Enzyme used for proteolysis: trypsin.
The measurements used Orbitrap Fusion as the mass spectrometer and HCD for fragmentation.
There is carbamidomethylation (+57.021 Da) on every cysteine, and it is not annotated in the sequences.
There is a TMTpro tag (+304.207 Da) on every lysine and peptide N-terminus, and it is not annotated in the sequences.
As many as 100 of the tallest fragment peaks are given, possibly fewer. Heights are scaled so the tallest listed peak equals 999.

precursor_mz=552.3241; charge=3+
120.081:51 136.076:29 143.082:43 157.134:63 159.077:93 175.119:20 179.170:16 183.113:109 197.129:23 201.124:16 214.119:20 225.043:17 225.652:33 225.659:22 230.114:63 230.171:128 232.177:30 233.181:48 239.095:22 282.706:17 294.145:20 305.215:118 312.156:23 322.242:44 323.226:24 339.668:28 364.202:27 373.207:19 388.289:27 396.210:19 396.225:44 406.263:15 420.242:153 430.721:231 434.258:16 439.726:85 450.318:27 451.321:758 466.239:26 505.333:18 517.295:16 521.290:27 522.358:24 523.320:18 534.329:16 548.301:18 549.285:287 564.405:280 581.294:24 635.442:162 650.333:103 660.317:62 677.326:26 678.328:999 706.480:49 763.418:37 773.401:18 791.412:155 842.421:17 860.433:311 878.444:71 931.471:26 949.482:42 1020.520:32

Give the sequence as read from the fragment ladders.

Since the precursor at m/z 552.3241 has charge 3+, its neutral mass is 1653.950 Da.

In the y series, reading runs from the C-terminus and begins at water plus a proton (19.018):
y1 451.321: +432.303 = K(+304.21)
y2 564.405: +113.084 = L/I
y3 635.442: +71.037 = A
y4 706.480: +71.038 = A
MH+ minus the last y ion: 948.48 = a gap of unknown composition

b series (read from the N-terminus; start 1.007, a proton):
b1 420.242: +419.235 = D with the terminal +304.21
b2 549.285: +129.043 = E
b3 678.328: +129.043 = E
b4 791.412: +113.084 = L/I
b5 878.444: +87.032 = S
b6 949.482: +71.038 = A
b7 1020.520: +71.038 = A
From the end of the b ladder to the whole peptide (MH+, less water): 616.43 = a gap of unknown composition

Match: DEEISAAAIK, calculated mass 1653.943 Da. The ladders do not distinguish L from I.

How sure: secure
Explained peaks: y1 = 451.321; y2 = 564.405; y2^2 = 282.706; y3 = 635.442; y4 = 706.480; b1 = 420.242; b2 = 549.285; b3 = 678.328; b4 = 791.412; b5 = 878.444; b6 = 949.482; b7 = 1020.520; b3-H2O = 660.317; b4-H2O = 773.401; b5-H2O = 860.433; b6-H2O = 931.471; a2 = 521.290; a3 = 650.333; a4 = 763.418; int(AA) = 143.082; int(SA) = 159.077; int(IS-H2O) = 183.113; int(IS) = 201.124; int(AAA) = 214.119; int(SAA) = 230.114; intact tag = 305.215